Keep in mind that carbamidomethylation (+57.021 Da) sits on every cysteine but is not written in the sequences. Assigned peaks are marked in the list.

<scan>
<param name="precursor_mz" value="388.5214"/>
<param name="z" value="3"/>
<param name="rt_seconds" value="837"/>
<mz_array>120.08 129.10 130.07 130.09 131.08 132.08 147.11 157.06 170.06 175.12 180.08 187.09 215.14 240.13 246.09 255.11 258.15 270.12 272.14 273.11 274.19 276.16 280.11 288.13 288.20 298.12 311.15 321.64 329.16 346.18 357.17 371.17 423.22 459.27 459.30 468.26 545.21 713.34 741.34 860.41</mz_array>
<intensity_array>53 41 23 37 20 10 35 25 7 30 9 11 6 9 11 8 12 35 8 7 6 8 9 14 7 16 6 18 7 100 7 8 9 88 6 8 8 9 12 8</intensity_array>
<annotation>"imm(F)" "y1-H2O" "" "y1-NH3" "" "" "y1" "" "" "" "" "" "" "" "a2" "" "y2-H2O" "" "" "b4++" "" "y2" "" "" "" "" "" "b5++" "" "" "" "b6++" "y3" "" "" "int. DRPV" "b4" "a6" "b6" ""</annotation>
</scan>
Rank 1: [Delta:H(2)C(2)]-SCDRPVFEK, probability 0.85
Mass error: -1.5 ppm | Share of listed intensity explained: 37% | Observed mass: 1162.542 Da | Order not shown by the fragments: S1-R4

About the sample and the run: Proteolysis was carried out with trypsin. Acquisition instrument: Q Exactive.